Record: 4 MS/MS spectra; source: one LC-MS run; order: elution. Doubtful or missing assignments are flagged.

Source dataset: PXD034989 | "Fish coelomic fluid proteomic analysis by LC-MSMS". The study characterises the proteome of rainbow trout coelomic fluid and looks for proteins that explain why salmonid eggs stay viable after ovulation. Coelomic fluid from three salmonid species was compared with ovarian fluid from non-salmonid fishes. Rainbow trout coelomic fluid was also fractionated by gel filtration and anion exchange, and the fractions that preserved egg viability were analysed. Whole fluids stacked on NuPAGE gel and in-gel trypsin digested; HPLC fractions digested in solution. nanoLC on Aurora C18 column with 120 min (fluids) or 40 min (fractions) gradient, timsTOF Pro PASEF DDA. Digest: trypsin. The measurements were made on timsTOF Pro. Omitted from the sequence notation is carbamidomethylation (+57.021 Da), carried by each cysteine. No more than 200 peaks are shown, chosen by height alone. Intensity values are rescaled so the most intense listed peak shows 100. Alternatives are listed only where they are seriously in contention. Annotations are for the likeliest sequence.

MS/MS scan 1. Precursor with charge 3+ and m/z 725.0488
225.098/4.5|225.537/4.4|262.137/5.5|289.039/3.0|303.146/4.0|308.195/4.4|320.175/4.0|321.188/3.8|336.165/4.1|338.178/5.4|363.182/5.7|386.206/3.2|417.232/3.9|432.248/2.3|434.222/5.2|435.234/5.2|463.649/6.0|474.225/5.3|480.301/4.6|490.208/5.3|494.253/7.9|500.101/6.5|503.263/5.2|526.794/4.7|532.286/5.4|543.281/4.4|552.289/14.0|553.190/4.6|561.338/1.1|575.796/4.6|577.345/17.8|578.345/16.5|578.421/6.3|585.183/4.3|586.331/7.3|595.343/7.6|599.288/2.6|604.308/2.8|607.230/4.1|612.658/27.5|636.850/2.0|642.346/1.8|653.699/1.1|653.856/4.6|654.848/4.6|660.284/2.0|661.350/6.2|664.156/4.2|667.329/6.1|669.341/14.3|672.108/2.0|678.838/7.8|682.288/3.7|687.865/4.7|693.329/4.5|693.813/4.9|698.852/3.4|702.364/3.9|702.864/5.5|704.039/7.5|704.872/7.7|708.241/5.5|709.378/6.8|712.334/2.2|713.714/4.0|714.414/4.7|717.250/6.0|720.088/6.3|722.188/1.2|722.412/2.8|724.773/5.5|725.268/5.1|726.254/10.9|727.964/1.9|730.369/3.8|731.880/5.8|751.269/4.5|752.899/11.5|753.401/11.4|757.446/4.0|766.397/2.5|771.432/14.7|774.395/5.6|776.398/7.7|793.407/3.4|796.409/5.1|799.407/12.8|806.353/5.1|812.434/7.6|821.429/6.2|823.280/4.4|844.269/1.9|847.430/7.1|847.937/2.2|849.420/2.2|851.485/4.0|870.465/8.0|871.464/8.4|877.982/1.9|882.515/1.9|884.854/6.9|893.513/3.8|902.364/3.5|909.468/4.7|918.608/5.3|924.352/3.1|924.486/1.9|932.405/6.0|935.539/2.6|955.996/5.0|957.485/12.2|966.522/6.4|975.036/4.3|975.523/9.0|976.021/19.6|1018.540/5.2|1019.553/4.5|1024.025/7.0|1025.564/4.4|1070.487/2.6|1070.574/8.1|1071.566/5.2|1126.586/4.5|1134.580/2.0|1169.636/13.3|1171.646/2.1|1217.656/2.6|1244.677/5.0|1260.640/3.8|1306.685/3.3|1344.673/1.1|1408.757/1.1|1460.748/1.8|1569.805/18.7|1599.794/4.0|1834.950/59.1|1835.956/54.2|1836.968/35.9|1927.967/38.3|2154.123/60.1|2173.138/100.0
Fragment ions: 480.301 y4, 577.345 y5, 714.414 y6, 771.432 y7, 957.485 y9, 1070.574 y10, 1169.636 y11, 1306.685 y12, 653.856 y12++, 752.899 y14++, 821.429 y15++, 612.658 y17+++, 975.036 y18++, 1018.540 y19++, 225.098 b2, 338.178 b3, 435.234 b4, 532.286 b5, 669.341 b6, 766.397 b7, 434.222 b8++, 552.289 b10++, 730.369 b14++, 847.430 b16++, 1927.967 b18, 526.794 y10-H2O++, 812.434 y15-H2O++, 909.468 y17-H2O++, 966.522 y18-NH3++, 320.175 b3-H2O, 417.232 b4-H2O, 849.420 b8-H2O, 543.281 b10-H2O++, 2173.138 precursor, 308.195 int. LPP, 336.165 int. HPT, 667.329 int. PPHPTH, 753.401 y14++ isotope, 847.937 b16++ isotope
ID: HSLPPHPTHVLGEGHPPHVK (confidence 99%)
Precursor mass error: -4.4 ppm
Protein match: Alpha-2-HS-glycoprotein 1 (ahsg1, A0A1S3KKE9)

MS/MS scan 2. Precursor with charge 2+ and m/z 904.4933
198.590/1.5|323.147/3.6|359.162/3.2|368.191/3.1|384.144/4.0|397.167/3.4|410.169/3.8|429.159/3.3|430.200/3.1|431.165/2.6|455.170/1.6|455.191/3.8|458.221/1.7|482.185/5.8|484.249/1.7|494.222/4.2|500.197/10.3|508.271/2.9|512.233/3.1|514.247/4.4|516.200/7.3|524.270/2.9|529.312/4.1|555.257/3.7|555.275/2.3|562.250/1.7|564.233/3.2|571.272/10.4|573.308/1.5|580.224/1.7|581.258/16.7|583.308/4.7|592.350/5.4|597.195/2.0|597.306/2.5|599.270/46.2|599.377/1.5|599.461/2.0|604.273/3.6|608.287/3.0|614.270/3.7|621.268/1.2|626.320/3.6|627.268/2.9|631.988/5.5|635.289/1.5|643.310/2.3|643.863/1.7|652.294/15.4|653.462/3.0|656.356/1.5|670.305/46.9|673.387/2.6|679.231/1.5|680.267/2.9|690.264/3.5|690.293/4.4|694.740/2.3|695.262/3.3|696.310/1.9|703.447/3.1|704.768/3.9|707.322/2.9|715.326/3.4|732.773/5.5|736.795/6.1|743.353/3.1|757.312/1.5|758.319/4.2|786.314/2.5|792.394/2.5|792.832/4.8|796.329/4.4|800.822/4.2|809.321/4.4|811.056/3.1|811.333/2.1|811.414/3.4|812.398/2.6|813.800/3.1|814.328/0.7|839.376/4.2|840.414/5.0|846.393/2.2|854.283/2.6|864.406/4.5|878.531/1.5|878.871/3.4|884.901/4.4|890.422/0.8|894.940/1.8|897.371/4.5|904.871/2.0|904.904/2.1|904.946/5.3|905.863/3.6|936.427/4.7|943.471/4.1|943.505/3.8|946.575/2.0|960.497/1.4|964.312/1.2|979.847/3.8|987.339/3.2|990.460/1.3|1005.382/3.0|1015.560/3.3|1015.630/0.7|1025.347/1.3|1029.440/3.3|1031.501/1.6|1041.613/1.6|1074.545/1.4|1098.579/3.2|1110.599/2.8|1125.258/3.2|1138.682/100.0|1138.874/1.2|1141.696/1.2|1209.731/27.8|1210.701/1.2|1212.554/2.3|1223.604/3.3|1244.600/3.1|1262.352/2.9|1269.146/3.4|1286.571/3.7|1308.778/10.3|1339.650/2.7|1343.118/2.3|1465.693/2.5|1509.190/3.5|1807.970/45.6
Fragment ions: 1041.613 y9, 1138.682 y10, 1209.731 y11, 1308.778 y12, 429.159 b4, 500.197 b5, 599.270 b6, 670.305 b7, 864.406 b9, 482.185 b5-H2O, 581.258 b6-H2O, 652.294 b7-H2O, 846.393 b9-H2O, 571.272 a6, 1807.970 precursor, 512.233 int. PEDAV
ID: SPEDAVAPPLEILTLSR (confidence 90%)
Precursor mass error: -0.4 ppm

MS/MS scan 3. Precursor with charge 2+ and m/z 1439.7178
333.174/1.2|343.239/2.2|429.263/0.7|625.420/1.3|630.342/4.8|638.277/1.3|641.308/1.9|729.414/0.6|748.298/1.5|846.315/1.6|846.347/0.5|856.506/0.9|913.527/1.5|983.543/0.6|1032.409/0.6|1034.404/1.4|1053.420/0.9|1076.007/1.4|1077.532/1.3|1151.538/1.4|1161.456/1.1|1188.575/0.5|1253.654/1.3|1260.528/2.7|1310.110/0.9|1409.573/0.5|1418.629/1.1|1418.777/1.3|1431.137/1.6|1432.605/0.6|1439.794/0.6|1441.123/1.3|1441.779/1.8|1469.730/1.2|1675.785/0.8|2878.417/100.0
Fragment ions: 343.239 y3, 630.342 y6, 729.414 y7, 913.527 y9, 1418.777 y13, 846.347 b7, 1032.409 b9, 1161.456 b10, 1260.528 b11, 2878.417 precursor
ID: MENPLTCGEEVSITIQYAIVGETVPK (confidence 60%)

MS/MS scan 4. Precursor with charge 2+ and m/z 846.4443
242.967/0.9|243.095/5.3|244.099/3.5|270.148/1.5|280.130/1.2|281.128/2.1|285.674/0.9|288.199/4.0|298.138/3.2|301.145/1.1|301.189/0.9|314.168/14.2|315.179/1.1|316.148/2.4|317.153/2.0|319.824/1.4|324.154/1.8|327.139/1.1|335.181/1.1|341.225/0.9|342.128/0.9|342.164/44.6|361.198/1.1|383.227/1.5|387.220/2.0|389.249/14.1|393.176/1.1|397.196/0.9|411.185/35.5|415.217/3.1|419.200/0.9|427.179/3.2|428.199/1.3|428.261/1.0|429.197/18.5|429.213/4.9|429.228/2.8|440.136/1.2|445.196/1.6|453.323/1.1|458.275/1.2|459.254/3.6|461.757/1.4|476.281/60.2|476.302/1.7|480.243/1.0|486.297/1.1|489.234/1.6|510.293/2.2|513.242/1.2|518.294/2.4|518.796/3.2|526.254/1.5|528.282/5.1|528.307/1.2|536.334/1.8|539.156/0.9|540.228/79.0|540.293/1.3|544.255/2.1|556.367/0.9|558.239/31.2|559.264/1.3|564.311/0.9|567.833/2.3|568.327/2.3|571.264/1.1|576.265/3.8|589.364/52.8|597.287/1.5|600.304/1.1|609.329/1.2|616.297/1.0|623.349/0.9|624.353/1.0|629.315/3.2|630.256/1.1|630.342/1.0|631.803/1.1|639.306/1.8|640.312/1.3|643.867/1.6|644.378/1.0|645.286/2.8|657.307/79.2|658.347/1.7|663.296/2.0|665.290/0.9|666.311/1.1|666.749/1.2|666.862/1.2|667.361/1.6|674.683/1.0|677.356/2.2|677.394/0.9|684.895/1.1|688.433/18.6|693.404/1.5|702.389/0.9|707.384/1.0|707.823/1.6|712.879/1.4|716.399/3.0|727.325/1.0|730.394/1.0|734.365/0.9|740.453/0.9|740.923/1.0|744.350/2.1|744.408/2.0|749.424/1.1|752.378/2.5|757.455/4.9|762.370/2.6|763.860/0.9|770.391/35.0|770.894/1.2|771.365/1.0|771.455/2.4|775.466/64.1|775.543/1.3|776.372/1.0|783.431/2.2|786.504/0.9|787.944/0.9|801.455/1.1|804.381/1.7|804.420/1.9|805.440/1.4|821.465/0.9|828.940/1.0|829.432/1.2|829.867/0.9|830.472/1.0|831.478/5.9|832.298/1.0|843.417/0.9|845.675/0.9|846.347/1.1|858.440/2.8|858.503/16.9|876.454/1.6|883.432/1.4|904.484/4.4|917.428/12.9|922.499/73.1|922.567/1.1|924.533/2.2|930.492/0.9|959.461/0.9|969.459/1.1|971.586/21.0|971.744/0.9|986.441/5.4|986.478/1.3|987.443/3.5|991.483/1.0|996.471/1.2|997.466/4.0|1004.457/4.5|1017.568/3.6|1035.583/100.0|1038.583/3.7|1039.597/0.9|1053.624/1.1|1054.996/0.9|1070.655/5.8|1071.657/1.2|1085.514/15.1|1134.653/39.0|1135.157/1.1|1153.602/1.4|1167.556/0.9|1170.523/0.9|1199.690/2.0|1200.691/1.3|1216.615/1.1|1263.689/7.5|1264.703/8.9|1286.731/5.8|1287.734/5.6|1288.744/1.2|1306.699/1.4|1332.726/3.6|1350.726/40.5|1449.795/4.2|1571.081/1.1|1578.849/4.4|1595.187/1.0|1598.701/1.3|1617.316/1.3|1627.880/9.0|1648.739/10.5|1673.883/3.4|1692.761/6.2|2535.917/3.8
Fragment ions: 288.199 y2, 389.249 y3, 476.281 y4, 589.364 y5, 688.433 y6, 775.466 y7, 922.499 y8, 461.757 y8++, 1035.583 y9, 518.294 y9++, 1134.653 y10, 567.833 y10++, 1263.689 y11, 1350.726 y12, 1449.795 y13, 1578.849 y14, 243.095 b2, 342.164 b3, 429.197 b4, 558.239 b5, 657.307 b6, 770.391 b7, 917.428 b8, 1004.457 b9, 1216.615 b11, 458.275 y4-H2O, 459.254 y4-NH3, 757.455 y7-H2O, 858.503 y8-CH4SO, 904.484 y8-H2O, 971.586 y9-CH4SO, 1017.568 y9-H2O, 486.297 y9-CH4SO++, 1070.655 y10-CH4SO, 1199.690 y11-CH4SO, 623.349 y11-H2O++, 1286.731 y12-CH4SO, 1332.726 y12-H2O, 666.862 y12-H2O++, 716.399 y13-H2O++, 324.154 b3-H2O, 411.185 b4-H2O, 540.228 b5-H2O, 752.378 b7-H2O, 986.441 b9-H2O, 1085.514 b10-H2O, 314.168 a3, 629.315 a6, 298.138 int. EVS-H2O, 316.148 int. EVS, 387.220 int. SVLS, 415.217 int. VSEV, 489.234 int. EVLM[+15.9949], 667.361 y12-H2O++ isotope, 987.443 b9-H2O isotope, 1071.657 y10-CH4SO isotope, 1200.691 y11-CH4SO isotope, 1287.734 y12-CH4SO isotope, 1288.744 y12-CH4SO 2nd isotope
ID: [+42.0106]-AEVSEVLM[+15.9949]SVLSTIR (confidence 99%)
Precursor mass error: -4.2 ppm